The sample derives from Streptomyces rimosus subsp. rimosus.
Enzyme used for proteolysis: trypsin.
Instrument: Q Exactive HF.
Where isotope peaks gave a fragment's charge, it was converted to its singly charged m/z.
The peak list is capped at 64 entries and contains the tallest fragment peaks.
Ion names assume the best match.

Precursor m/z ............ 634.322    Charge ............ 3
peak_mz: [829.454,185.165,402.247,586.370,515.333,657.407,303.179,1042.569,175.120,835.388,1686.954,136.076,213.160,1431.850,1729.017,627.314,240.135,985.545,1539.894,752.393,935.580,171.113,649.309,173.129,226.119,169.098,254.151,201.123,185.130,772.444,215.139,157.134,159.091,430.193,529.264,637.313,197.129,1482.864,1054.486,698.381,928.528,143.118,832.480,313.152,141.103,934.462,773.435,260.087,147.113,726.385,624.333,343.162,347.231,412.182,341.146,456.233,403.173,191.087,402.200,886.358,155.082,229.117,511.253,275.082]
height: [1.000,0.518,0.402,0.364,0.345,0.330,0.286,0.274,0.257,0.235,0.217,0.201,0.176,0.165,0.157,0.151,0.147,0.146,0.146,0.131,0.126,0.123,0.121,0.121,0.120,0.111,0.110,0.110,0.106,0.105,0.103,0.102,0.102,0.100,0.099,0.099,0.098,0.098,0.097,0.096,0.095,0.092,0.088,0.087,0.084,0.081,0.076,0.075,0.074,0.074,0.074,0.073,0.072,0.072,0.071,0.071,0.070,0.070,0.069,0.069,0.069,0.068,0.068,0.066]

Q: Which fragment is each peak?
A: y1 175.120, y3 303.179, y4 402.247, y5 515.333, y6 586.370, y7 657.407, y9 829.454, y10 928.528, y11 985.545, y12 1042.569, b3 260.087, b5 430.193, b6 529.264, b4-H2O 341.146, b5-H2O 412.182, b6-H2O 511.253, b7-H2O 624.333, a5 402.200, internal VA-CO 143.118, internal AI-CO 157.134, internal VA 171.113, internal AI 185.130, internal VI-CO 185.165, internal VI 213.160, internal GC[Carbamidomethyl]G 275.082, internal VGDA 343.162

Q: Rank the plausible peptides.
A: GDSVAVIGC[Carbamidomethyl]GGVGDAAIVGAR
Conf.: 99%

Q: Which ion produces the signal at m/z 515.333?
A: mz=515.333; ion=y5; description=the last 5 residues (IVGAR), charge 1+